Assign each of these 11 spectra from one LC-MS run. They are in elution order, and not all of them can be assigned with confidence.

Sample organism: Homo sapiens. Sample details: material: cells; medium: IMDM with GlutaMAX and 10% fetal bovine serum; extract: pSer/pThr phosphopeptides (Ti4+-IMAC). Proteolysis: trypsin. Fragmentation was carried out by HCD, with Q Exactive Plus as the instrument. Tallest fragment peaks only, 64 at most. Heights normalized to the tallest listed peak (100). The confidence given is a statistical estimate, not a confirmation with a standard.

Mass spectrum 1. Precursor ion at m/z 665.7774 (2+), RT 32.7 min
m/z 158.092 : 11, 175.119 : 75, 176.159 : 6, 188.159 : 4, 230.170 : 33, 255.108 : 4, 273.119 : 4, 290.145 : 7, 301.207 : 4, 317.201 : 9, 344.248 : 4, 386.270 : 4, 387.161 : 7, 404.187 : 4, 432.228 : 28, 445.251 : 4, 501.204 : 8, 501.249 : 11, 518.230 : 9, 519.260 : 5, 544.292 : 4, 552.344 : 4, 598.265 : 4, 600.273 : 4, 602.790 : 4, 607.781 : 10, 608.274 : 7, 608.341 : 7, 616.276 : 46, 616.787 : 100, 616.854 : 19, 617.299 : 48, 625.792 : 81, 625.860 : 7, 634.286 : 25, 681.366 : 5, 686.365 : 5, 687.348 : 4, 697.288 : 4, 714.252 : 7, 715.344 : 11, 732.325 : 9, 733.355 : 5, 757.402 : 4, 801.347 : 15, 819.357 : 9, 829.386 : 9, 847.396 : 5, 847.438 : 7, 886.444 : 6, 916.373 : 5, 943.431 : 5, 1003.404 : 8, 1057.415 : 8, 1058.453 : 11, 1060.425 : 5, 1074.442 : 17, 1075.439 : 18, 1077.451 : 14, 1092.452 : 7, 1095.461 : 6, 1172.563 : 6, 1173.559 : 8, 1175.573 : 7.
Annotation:
| m/z | ion |
|---|---|
| 175.119 | y(1) |
| 290.145 | y(2) |
| 404.187 | y(3) |
| 518.230 | y(4) |
| 617.299 | y(5) |
| 732.325 | y(6) |
| 317.201 | b(1) |
| 432.228 | b(2) |
| 714.252 | b(4) |
| 158.092 | y(1)-17 |
| 273.119 | y(2)-17 |
| 387.161 | y(3)-17 |
| 501.204 | y(4)-17 |
| 600.273 | y(5)-17 |
| 801.347 | y(7)-98 |
| 916.373 | y(8)-98 |
| 501.249 | b(3)-98 |
| 616.276 | b(4)-98 |
| 715.344 | b(5)-98 |
| 829.386 | b(6)-98 |
| 943.431 | b(7)-98 |
| 1058.453 | b(8)-98 |
| 616.787 | precursor-98^2 |
| 230.170 | whole tag |
Proposed peptides:
1. (tmt)-SDS(ph)DVNNDR 99%
Monoisotopic mass: 1329.5401 Da | Neutral mass: 1329.540 Da
Probably co-isolated: (tmt)-AQQEAEAAQR (2+, m/z 665.85): y(4) 445.251, b(4) 686.365, b(5) 757.402, b(6) 886.444

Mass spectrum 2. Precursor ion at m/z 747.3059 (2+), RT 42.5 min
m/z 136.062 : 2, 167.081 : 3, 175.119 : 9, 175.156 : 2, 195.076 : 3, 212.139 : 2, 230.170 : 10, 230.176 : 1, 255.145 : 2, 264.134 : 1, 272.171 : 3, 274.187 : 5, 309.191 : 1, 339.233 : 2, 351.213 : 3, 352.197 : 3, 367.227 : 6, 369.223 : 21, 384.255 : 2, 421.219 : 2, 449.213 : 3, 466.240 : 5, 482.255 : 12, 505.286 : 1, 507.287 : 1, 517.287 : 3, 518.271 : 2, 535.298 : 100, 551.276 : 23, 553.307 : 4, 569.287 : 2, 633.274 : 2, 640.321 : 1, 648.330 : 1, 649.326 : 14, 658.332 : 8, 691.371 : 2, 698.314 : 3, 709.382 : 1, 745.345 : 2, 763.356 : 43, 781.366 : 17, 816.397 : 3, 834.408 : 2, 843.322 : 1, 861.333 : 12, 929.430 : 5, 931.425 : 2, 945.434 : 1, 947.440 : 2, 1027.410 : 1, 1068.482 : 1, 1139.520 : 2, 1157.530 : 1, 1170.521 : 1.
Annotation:
| m/z | ion |
|---|---|
| 175.119 | y(1) |
| 272.171 | y(2) |
| 369.223 | y(3) |
| 633.274 | y(5) |
| 367.227 | b(1) |
| 482.255 | b(2) |
| 861.333 | b(5) |
| 255.145 | y(2)-17 |
| 351.213 | y(3)-18 |
| 352.197 | y(3)-17 |
| 535.298 | y(5)-98 |
| 551.276 | b(3)-98 |
| 648.330 | b(4)-98 |
| 763.356 | b(5)-98 |
| 843.322 | b(5)-18 |
| 1027.410 | b(7)-98 |
| 339.233 | a(1) |
| 698.314 | precursor-98^2 |
| 230.170 | whole tag |
Proposed peptides:
1. (tmt)-HDS(ph)PDPS(ph)PPR 99%
Monoisotopic mass: 1492.5952 Da | Neutral mass: 1492.597 Da

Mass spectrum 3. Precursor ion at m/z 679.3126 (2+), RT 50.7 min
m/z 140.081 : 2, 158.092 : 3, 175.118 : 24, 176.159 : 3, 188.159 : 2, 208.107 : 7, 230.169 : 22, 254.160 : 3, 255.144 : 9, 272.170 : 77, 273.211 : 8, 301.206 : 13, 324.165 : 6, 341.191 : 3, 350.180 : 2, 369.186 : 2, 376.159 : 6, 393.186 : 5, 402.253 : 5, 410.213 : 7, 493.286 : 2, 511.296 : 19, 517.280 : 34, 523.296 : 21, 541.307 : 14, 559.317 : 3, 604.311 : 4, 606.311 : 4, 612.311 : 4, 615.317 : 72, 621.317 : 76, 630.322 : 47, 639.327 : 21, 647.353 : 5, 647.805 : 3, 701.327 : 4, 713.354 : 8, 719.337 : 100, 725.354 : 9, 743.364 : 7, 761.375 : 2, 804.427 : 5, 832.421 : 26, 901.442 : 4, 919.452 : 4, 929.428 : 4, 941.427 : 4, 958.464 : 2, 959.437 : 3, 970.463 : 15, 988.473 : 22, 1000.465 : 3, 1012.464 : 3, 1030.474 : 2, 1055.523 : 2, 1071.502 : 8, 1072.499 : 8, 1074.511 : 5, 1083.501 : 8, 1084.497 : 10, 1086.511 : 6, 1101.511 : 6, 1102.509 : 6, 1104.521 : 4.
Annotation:
| m/z | ion |
|---|---|
| 175.118 | y(1) |
| 272.170 | y(2) |
| 301.206 | b(1) |
| 402.253 | b(2) |
| 517.280 | b(3) |
| 604.311 | b(4) |
| 719.337 | b(5) |
| 832.421 | b(6) |
| 919.452 | b(7) |
| 158.092 | y(1)-17 |
| 254.160 | y(2)-18 |
| 255.144 | y(2)-17 |
| 341.191 | y(3)-98 |
| 541.307 | y(5)-98 |
| 743.364 | y(7)-98 |
| 959.437 | y(9)-98 |
| 701.327 | b(5)-18 |
| 901.442 | b(7)-18 |
| 988.473 | b(8)-98 |
| 273.211 | a(1) |
| 804.427 | a(6) |
| 630.322 | precursor-98^2 |
| 230.169 | whole tag |
Proposed peptides:
1. (tmt)-ATDSDLSS(ph)PR 99%
Monoisotopic mass: 1356.6125 Da | Neutral mass: 1356.611 Da

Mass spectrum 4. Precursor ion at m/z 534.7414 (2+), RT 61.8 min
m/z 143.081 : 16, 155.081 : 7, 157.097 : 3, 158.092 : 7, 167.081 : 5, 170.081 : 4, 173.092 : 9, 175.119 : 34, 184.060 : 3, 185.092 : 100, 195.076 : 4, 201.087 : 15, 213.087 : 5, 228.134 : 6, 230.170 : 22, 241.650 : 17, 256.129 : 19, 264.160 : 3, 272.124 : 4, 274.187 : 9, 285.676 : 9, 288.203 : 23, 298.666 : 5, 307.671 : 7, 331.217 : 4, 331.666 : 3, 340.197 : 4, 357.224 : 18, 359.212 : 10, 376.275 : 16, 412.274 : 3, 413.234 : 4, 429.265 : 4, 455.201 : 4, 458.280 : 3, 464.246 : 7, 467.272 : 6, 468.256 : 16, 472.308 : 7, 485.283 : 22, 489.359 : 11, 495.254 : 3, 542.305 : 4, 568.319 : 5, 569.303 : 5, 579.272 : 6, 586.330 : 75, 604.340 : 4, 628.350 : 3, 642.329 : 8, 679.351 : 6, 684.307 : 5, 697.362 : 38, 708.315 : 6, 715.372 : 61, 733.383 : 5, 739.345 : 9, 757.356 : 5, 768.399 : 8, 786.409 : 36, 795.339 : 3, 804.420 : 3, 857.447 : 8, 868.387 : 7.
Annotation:
| m/z | ion |
|---|---|
| 175.119 | y(1) |
| 288.203 | y(2) |
| 455.201 | y(3) |
| 684.307 | y(5) |
| 185.092 | b(2) |
| 256.129 | b(3) |
| 158.092 | y(1)-17 |
| 357.224 | y(3)-98 |
| 485.283 | y(4)-98 |
| 586.330 | y(5)-98 |
| 715.372 | y(6)-98 |
| 795.339 | y(6)-18 |
| 786.409 | y(7)-98 |
| 857.447 | y(8)-98 |
| 167.081 | b(2)-18 |
| 157.097 | a(2) |
| 228.134 | a(3) |
| 143.081 | int(AA) |
| 173.092 | int(AE-28) |
| 201.087 | int(AE) |
| 272.124 | int(AAE) |
Proposed peptides:
1. (ac)-AAAETQS(ph)LR 99%
Monoisotopic mass: 1067.4649 Da | Neutral mass: 1067.468 Da

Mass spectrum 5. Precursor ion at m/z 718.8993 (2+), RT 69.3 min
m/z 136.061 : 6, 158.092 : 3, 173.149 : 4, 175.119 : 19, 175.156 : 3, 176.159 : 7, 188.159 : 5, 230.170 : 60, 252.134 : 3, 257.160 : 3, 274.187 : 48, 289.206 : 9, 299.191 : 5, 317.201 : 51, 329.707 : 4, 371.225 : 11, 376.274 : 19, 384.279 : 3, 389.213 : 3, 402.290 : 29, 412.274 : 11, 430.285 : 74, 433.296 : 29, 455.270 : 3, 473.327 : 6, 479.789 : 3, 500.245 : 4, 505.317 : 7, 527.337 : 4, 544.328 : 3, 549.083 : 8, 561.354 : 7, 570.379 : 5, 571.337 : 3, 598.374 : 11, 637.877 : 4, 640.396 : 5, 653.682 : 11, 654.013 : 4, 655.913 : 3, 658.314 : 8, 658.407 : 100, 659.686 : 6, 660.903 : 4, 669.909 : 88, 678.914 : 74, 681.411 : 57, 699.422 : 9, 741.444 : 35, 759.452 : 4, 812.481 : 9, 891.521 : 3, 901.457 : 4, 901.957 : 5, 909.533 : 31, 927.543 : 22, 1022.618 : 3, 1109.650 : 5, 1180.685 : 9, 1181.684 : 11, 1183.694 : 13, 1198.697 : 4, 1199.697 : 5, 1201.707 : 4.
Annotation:
| m/z | ion |
|---|---|
| 376.274 | y(1) |
| 433.296 | y(2) |
| 561.354 | y(3) |
| 658.407 | y(4) |
| 329.707 | y(4)^2 |
| 317.201 | b(1) |
| 430.285 | b(2) |
| 527.337 | b(3) |
| 598.374 | b(4) |
| 544.328 | y(3)-17 |
| 640.396 | y(4)-18 |
| 741.444 | y(5)-98 |
| 371.225 | y(5)-98^2 |
| 812.481 | y(6)-98 |
| 909.533 | y(7)-98 |
| 455.270 | y(7)-98^2 |
| 1022.618 | y(8)-98 |
| 412.274 | b(2)-18 |
| 681.411 | b(5)-98 |
| 289.206 | a(1) |
| 402.290 | a(2) |
| 570.379 | a(4) |
| 669.909 | precursor-98^2 |
| 230.170 | whole tag |
Proposed peptides:
1. (tmt)-SLPAT(ph)PQGK(tmt) 99%
Monoisotopic mass: 1435.7842 Da | Neutral mass: 1435.784 Da

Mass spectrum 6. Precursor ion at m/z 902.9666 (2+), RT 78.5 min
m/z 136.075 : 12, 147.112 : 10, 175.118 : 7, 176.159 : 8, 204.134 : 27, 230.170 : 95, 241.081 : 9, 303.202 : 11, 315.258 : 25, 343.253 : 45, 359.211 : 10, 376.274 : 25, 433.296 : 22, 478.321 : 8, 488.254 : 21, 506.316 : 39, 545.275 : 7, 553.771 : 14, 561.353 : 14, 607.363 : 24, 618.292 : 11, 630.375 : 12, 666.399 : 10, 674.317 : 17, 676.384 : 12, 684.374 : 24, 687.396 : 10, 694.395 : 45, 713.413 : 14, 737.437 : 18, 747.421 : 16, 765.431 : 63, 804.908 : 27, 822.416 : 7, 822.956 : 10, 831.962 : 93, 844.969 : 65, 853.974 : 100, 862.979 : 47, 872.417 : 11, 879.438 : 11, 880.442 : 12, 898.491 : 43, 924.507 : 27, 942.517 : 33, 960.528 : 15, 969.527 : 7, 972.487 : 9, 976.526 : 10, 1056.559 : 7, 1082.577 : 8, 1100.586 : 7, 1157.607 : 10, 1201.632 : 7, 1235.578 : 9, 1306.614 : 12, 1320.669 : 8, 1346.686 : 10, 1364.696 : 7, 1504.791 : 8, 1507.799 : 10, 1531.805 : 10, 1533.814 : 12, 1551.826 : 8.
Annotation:
| m/z | ion |
|---|---|
| 376.274 | y(1) |
| 433.296 | y(2) |
| 561.353 | y(3) |
| 343.253 | b(1) |
| 506.316 | b(2) |
| 607.363 | b(3) |
| 694.395 | b(4) |
| 765.431 | b(5) |
| 976.526 | b(7) |
| 630.375 | y(4)-98 |
| 942.517 | y(7)-98 |
| 1100.586 | y(9)-98 |
| 1201.632 | y(10)-98 |
| 1364.696 | y(11)-98 |
| 676.384 | b(4)-18 |
| 747.421 | b(5)-18 |
| 315.258 | a(1) |
| 478.321 | a(2) |
| 666.399 | a(4) |
| 737.437 | a(5) |
| 853.974 | precursor-98^2 |
| 136.075 | immonium Y |
| 230.170 | whole tag |
Proposed peptides:
1. (tmt)-LYTSAPNTS(ph)QGK(tmt) 95%
Monoisotopic mass: 1803.9174 Da | Neutral mass: 1803.919 Da

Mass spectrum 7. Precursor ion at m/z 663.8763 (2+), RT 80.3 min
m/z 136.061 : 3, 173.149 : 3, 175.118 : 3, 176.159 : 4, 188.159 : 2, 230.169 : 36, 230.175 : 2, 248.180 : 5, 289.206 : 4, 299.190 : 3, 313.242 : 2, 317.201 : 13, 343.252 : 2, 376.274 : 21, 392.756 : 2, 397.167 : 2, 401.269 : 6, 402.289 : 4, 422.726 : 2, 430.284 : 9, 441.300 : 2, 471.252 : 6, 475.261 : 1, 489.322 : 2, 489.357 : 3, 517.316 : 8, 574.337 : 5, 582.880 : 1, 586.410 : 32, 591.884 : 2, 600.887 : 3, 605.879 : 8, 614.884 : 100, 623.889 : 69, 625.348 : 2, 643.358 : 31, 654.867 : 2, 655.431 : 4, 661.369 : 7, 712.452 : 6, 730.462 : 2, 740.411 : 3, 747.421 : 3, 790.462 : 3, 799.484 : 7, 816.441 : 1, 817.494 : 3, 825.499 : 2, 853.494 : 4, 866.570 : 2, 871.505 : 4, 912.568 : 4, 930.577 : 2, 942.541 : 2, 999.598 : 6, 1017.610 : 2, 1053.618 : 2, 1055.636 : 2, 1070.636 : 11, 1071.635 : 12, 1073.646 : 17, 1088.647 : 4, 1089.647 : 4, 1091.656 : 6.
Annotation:
| m/z | ion |
|---|---|
| 376.274 | y(1) |
| 489.357 | y(2) |
| 586.410 | y(3) |
| 317.201 | b(1) |
| 430.284 | b(2) |
| 517.316 | b(3) |
| 574.337 | b(4) |
| 655.431 | y(4)-98 |
| 712.452 | y(5)-98 |
| 799.484 | y(6)-98 |
| 912.568 | y(7)-98 |
| 643.358 | b(5)-98 |
| 740.411 | b(6)-98 |
| 853.494 | b(7)-98 |
| 289.206 | a(1) |
| 402.289 | a(2) |
| 489.322 | a(3) |
| 614.884 | precursor-98^2 |
| 654.867 | precursor-18^2 |
| 230.169 | whole tag |
Proposed peptides:
1. (tmt)-SLSGS(ph)PLK(tmt) 99%
Monoisotopic mass: 1325.7362 Da | Neutral mass: 1325.738 Da

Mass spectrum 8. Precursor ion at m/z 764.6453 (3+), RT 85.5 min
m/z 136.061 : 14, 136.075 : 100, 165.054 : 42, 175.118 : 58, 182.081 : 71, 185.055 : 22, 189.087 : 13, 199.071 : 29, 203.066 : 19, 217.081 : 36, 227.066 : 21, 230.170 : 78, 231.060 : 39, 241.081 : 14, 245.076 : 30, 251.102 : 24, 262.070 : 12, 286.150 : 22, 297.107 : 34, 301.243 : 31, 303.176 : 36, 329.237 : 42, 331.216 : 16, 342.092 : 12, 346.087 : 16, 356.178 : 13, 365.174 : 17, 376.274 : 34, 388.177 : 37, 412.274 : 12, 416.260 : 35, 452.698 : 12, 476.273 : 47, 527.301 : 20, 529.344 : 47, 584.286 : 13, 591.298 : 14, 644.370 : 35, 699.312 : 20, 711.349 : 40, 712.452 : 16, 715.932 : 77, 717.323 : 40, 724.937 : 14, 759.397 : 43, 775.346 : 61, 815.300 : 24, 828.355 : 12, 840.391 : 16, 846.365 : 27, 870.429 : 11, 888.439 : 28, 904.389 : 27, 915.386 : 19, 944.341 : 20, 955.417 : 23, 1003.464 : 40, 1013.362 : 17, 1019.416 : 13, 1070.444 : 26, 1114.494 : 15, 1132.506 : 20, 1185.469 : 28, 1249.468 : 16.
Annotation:
| m/z | ion |
|---|---|
| 175.118 | y(1) |
| 303.176 | y(2) |
| 416.260 | y(3) |
| 529.344 | y(4) |
| 644.370 | y(5) |
| 759.397 | y(6) |
| 888.439 | y(7) |
| 1003.464 | y(8) |
| 1132.506 | y(9) |
| 331.216 | b(1) |
| 815.300 | b(5) |
| 944.341 | b(6) |
| 286.150 | y(2)-17 |
| 870.429 | y(7)-18 |
| 1114.494 | y(9)-18 |
| 717.323 | b(5)-98 |
| 846.365 | b(6)-98 |
| 1013.362 | b(7)-18 |
| 230.170 | whole tag |
Proposed peptides:
1. (tmt)-TS(ph)SDDESEEDEDDLLQR 50%
2. (tmt)-TSS(ph)DDESEEDEDDLLQR 50%
Neutral mass: 2290.914 Da

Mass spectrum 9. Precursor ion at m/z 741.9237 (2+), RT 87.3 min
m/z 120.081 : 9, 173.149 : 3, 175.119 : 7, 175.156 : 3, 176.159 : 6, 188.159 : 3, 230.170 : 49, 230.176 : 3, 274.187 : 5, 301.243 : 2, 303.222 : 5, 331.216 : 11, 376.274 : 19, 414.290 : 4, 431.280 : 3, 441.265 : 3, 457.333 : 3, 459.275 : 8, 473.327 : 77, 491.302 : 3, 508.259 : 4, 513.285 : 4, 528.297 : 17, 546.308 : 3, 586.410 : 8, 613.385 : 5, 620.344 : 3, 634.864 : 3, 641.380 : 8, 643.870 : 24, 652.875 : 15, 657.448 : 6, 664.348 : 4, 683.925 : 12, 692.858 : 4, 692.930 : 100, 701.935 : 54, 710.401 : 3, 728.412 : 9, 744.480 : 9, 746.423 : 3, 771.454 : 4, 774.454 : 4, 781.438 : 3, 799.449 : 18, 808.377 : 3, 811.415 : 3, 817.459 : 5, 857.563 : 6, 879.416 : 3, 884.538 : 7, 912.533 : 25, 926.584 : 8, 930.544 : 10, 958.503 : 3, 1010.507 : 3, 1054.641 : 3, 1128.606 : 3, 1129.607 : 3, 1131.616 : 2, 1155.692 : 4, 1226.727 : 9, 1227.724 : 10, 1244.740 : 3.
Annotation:
| m/z | ion |
|---|---|
| 376.274 | y(1) |
| 473.327 | y(2) |
| 586.410 | y(3) |
| 657.448 | y(4) |
| 744.480 | y(5) |
| 857.563 | y(6) |
| 331.216 | b(1) |
| 459.275 | b(2) |
| 1010.507 | b(7) |
| 926.584 | y(7)-98 |
| 1054.641 | y(8)-98 |
| 441.265 | b(2)-18 |
| 528.297 | b(3)-98 |
| 641.380 | b(4)-98 |
| 728.412 | b(5)-98 |
| 808.377 | b(5)-18 |
| 799.449 | b(6)-98 |
| 879.416 | b(6)-18 |
| 912.533 | b(7)-98 |
| 303.222 | a(1) |
| 431.280 | a(2) |
| 692.930 | precursor-98^2 |
| 230.170 | whole tag |
Proposed peptides:
1. (tmt)-TQS(ph)LSALPK(tmt) 99%
Monoisotopic mass: 1481.8260 Da | Neutral mass: 1481.833 Da

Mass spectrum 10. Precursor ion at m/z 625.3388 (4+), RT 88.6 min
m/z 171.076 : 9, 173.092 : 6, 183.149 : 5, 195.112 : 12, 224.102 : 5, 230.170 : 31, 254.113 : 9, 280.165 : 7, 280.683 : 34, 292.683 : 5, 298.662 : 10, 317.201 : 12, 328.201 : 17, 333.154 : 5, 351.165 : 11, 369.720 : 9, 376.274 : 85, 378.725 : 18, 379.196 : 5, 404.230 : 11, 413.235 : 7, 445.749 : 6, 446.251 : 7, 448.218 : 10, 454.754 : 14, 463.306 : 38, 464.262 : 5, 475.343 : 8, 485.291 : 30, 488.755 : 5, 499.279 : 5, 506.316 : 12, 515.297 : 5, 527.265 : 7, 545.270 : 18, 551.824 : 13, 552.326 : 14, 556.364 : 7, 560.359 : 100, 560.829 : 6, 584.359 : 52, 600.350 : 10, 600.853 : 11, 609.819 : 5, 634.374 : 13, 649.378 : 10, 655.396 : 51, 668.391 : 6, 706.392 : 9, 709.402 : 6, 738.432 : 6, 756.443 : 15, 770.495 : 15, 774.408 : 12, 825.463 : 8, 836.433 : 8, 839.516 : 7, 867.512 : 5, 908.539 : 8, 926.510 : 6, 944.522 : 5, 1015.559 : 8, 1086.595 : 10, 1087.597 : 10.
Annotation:
| m/z | ion |
|---|---|
| 376.274 | y(1) |
| 463.306 | y(2) |
| 560.359 | y(3) |
| 280.683 | y(3)^2 |
| 770.495 | y(5) |
| 609.819 | y(9)^2 |
| 317.201 | b(1) |
| 485.291 | b(3) |
| 584.359 | b(4) |
| 655.396 | b(5) |
| 756.443 | b(6) |
| 944.522 | b(8) |
| 1015.559 | b(9) |
| 1086.595 | b(10) |
| 839.516 | y(6)-98 |
| 560.829 | y(9)-98^2 |
| 738.432 | b(6)-18 |
| 825.463 | b(7)-18 |
| 926.510 | b(8)-18 |
| 556.364 | a(4) |
| 173.092 | int(AT) |
| 195.112 | int(PP) |
| 379.196 | int(PPPS) |
| 230.170 | whole tag |
| 1087.597 | b(10)+i |
Proposed peptides:
1. (tmt)-SPAVATSTAAPPPPSS(ph)PLPSK(tmt) 85%
2. (tmt)-SPAVATSTAAPPPPS(ph)SPLPSK(tmt) 10%
Monoisotopic mass: 2497.3235 Da | Neutral mass: 2497.326 Da

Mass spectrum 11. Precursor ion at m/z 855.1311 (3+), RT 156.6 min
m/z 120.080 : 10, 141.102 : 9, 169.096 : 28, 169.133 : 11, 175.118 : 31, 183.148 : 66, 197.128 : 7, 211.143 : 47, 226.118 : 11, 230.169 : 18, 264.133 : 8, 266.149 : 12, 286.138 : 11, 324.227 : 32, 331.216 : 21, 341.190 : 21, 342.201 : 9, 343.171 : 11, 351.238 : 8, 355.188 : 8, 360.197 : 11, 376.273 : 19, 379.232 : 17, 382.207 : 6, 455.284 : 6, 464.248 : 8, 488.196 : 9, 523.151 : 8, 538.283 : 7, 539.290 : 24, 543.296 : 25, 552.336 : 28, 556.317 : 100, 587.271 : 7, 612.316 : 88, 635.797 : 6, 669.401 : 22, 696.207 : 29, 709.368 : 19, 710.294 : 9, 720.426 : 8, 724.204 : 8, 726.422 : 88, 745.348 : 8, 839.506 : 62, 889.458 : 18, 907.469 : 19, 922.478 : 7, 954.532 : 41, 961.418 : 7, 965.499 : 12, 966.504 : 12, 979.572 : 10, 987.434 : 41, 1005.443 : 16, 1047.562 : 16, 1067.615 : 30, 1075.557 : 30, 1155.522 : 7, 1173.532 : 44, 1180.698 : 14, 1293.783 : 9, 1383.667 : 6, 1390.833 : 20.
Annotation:
| m/z | ion |
|---|---|
| 175.118 | y(1) |
| 360.197 | y(3) |
| 556.317 | y(5) |
| 669.401 | y(6) |
| 726.422 | y(7) |
| 839.506 | y(8) |
| 954.532 | y(9) |
| 1067.615 | y(10) |
| 1180.698 | y(11) |
| 1293.783 | y(12) |
| 1390.833 | y(13) |
| 331.216 | b(1) |
| 543.296 | b(3) |
| 710.294 | b(4) |
| 1005.443 | b(7) |
| 1173.532 | b(9) |
| 1383.667 | b(11) |
| 343.171 | y(3)-17 |
| 539.290 | y(5)-17 |
| 612.316 | b(4)-98 |
| 709.368 | b(5)-98 |
| 907.469 | b(7)-98 |
| 987.434 | b(7)-18 |
| 1075.557 | b(9)-98 |
| 1155.522 | b(9)-18 |
| 141.102 | int(PA-28) |
| 169.096 | int(PA) |
| 169.133 | int(PV-28) |
| 183.148 | int(PL-28) |
| 197.128 | int(PV) |
| 211.143 | int(PL) |
| 266.149 | int(PAP) |
| 286.138 | int(DLG) |
| 324.227 | int(PLL) |
| 342.201 | int(LLD) |
| 379.232 | int(PAPL) |
| 382.207 | int(PVGQ) |
| 455.284 | int(LLLD) |
| 464.248 | int(PPTPA) |
| 552.336 | int(PLLLD) |
| 230.169 | whole tag |
Proposed peptides:
1. (tmt)-TPDS(ph)PPTPAPLLLDLGIPVGQR 99%
Monoisotopic mass: 2562.3661 Da | Neutral mass: 2562.371 Da